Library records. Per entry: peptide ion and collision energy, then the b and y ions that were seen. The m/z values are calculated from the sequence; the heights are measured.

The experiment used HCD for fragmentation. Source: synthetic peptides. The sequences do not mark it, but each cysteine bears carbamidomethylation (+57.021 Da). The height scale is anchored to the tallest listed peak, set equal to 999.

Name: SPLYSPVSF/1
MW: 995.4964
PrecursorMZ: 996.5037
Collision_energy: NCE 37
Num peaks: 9
166.086 110 y1
185.092 999 b2
253.118 360 y2
298.176 899 b3
449.239 210 y4
461.239 280 b4
536.271 50 y5
548.271 90 b5
744.393 20 b7

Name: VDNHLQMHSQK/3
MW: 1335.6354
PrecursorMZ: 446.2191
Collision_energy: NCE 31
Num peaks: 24
147.113 150 y1
215.103 160 b2
250.135 60 y4^2
275.171 60 y2
315.655 30 y5^2
354.177 10 b6^2
362.203 340 y3
379.684 10 y6^2
436.226 90 y7^2
466.204 90 b4
488.227 40 b8^2
499.262 220 y4
504.756 390 y8^2
531.743 50 b9^2
561.777 350 y9^2
579.289 70 b5
595.772 40 b10^2
619.291 999 y10^2
630.303 200 y5
707.347 90 b6
758.361 200 y6
838.388 50 b7
871.445 230 y7
1008.504 20 y8

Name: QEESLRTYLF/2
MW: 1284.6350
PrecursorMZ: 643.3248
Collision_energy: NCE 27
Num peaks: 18
166.086 999 y1
258.108 190 b2
279.170 330 y2
387.151 40 b3
422.712 40 b7^2
504.243 130 b8^2
543.281 40 y4
560.785 170 b9^2
587.267 80 b5
699.382 250 y5
743.368 40 b6
812.466 130 y6
844.416 50 b7
899.499 400 y7
1007.479 310 b8
1028.541 779 y8
1120.563 220 b9
1157.584 120 y9

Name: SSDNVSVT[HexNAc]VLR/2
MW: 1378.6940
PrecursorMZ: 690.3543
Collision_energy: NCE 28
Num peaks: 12
175.071 70 b2
175.119 50 y1
288.203 20 y2
290.098 30 b3
387.271 50 y3
404.141 130 b4
503.210 170 b5
691.398 80 y4
790.467 110 y5
877.499 999 y6
976.567 140 y7
1090.610 110 y8

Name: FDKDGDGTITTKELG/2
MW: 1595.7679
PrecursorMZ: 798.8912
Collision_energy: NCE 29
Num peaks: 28
189.123 100 y2
263.103 100 b2
318.166 70 y3
391.198 80 b3
446.261 270 y4
506.225 320 b4
547.309 160 y5
563.246 70 b5
640.312 110 b12^2
648.356 260 y6
667.844 450 y13^2
678.273 360 b6
704.833 999 b13^2
725.357 190 y14^2
735.294 40 b7
761.375 789 b14^2
836.342 120 b8
862.488 30 y8
919.509 150 y9
949.426 240 b9
1034.536 20 y10
1050.474 150 b10
1091.558 170 y11
1151.521 170 b11
1206.585 190 y12
1279.616 100 b12
1334.680 30 y13
1408.659 40 b13

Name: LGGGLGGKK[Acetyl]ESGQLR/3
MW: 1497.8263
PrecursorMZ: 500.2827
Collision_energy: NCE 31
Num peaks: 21
171.113 110 b2
175.119 30 y1
228.134 30 b3
285.156 60 b4
288.203 10 y2
473.283 50 y4
494.283 60 y8^2
522.793 70 y9^2
542.293 40 b12^2
551.304 380 y10^2
560.315 120 y5
607.846 90 y11^2
636.357 100 y12^2
640.378 10 b8
664.868 400 y13^2
689.358 130 y6
693.378 999 y14^2
859.463 120 y7
987.558 10 y8
1044.580 20 y9
1101.601 50 y10

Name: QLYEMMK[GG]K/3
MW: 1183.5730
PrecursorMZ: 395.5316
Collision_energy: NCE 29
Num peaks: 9
147.113 639 y1
242.150 330 b2
326.169 80 y4^2
389.251 999 y2
405.213 170 b3
520.291 829 y3
534.256 140 b4
651.332 779 y4
780.374 300 y5

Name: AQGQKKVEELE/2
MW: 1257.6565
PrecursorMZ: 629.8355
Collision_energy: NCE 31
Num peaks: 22
148.060 400 y1
200.103 999 b2
257.124 150 b3
261.145 559 y2
385.183 130 b4
390.187 60 y3
435.246 80 b8^2
499.767 450 b9^2
513.278 70 b5
519.230 40 y4
530.288 460 y9^2
556.309 939 b10^2
594.317 130 y10^2
641.373 170 b6
740.441 220 b7
746.393 190 y6
869.484 310 b8
874.488 190 y7
998.527 330 b9
1002.547 40 y8
1059.568 619 y9
1111.611 70 b10